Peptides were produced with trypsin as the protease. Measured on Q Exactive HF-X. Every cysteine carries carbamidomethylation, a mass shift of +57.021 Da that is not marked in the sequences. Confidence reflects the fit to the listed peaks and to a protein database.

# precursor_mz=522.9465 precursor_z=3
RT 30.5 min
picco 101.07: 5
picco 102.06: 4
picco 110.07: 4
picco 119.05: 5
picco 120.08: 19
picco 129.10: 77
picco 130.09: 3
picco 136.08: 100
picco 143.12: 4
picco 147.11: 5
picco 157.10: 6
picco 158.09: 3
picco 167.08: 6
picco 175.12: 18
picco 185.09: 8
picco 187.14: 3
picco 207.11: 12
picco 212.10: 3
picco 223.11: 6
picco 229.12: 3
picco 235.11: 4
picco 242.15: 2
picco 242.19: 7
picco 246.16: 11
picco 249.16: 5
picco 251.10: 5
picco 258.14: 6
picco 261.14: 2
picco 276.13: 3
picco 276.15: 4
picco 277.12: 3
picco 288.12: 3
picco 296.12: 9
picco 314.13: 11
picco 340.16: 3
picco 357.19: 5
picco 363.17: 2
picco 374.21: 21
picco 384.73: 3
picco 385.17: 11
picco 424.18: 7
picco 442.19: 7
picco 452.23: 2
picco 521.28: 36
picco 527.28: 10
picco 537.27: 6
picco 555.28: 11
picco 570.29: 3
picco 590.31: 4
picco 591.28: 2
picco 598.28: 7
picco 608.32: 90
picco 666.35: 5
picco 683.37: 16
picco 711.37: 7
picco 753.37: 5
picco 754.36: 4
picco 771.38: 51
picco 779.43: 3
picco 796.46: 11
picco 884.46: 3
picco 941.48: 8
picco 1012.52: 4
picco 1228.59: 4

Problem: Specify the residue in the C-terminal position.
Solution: Arginine (R).

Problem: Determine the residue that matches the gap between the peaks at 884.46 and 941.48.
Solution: Here the gap is 57.02, a match for glycine (G) with its residue mass of 57.02.

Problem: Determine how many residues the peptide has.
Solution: Its length is 14 residues.

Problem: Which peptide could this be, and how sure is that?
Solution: LKPSEAGLYSFQAR
Estimated confidence: firm

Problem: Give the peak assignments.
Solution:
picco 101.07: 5 [Q immonium]
picco 102.06: 4 [E immonium]
picco 110.07: 4 [?]
picco 119.05: 5 [?]
picco 120.08: 19 [F immonium]
picco 129.10: 77 [?]
picco 130.09: 3 [?]
picco 136.08: 100 [Y immonium]
picco 143.12: 4 [?]
picco 147.11: 5 [?]
picco 157.10: 6 [PS-CO internal]
picco 158.09: 3 [y1-NH3]
picco 167.08: 6 [PS-H2O internal]
picco 175.12: 18 [y1]
picco 185.09: 8 [PS internal]
picco 187.14: 3 [?]
picco 207.11: 12 [SF-CO internal]
picco 212.10: 3 [?]
picco 223.11: 6 [YS-CO internal]
picco 229.12: 3 [?]
picco 235.11: 4 [SF internal]
picco 242.15: 2 [AGL internal]
picco 242.19: 7 [b2]
picco 246.16: 11 [y2]
picco 249.16: 5 [?]
picco 251.10: 5 [YS internal]
picco 258.14: 6 [?]
picco 261.14: 2 [y4++]
picco 276.13: 3 [FQ internal]
picco 276.15: 4 [?]
picco 277.12: 3 [?]
picco 288.12: 3 [SEA internal]
picco 296.12: 9 [PSE-H2O internal]
picco 314.13: 11 [PSE internal]
picco 340.16: 3 [?]
picco 357.19: 5 [y3-NH3]
picco 363.17: 2 [SFQ internal]
picco 374.21: 21 [y3]
picco 384.73: 3 [?]
picco 385.17: 11 [PSEA internal]
picco 424.18: 7 [?]
picco 442.19: 7 [PSEAG internal]
picco 452.23: 2 [?]
picco 521.28: 36 [y4]
picco 527.28: 10 [?]
picco 537.27: 6 [?]
picco 555.28: 11 [PSEAGL internal]
picco 570.29: 3 [?]
picco 590.31: 4 [y5-H2O]
picco 591.28: 2 [?]
picco 598.28: 7 [?]
picco 608.32: 90 [y5]
picco 666.35: 5 [b7-NH3]
picco 683.37: 16 [b7]
picco 711.37: 7 [?]
picco 753.37: 5 [y6-H2O]
picco 754.36: 4 [?]
picco 771.38: 51 [y6]
picco 779.43: 3 [b8-NH3]
picco 796.46: 11 [b8]
picco 884.46: 3 [y7]
picco 941.48: 8 [y8]
picco 1012.52: 4 [y9]
picco 1228.59: 4 [y11]

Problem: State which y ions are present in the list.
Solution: y1, y2, y3, y4, y5, y6, y7, y8, y9 and y11.

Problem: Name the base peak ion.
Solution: The ion Y immonium gives the peak at m/z 136.08; it corresponds to the immonium ion of tyrosine.

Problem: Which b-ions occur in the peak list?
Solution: b2, b7 and b8.